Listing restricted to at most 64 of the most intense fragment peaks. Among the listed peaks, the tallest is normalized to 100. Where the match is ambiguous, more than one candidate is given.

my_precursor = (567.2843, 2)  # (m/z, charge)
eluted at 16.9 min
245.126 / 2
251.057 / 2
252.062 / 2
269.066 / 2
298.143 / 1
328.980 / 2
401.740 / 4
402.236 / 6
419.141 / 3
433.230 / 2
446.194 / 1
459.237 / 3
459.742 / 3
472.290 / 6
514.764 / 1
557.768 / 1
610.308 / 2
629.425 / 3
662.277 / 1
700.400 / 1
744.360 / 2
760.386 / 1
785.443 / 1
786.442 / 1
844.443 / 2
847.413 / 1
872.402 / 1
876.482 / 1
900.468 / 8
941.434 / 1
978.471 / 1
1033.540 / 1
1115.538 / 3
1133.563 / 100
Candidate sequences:
- SEDSSRPISR	very likely, 90%
Formula: C44H76N16O19
Calculated mass: 1132.5473 Da
Precursor mass error: +6.0 ppm
Bond coverage: 4 of 9
Taxon: Xenopus laevis
Observed mass: 1132.554 Da
Ion assignments: y2-NH3 = 245.126 | b4 = 419.141 | y8^2 = 459.237 | y8^2 iso1 = 459.742 | y4 = 472.290 | y9-H2O^2 = 514.764 | b6 = 662.277 | b8 = 872.402 | y8-NH3 = 900.468 | b9-H2O = 941.434

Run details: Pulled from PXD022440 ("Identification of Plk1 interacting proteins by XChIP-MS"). Origin (species): Xenopus laevis. Experimental condition: material: chromatin immunoprecipitate from sperm nuclei replicated in egg extract; extract: formaldehyde cross-linked chromatin immunoprecipitation, in-gel tryptic digest. The protease used was trypsin. The data come from TripleTOF 4600.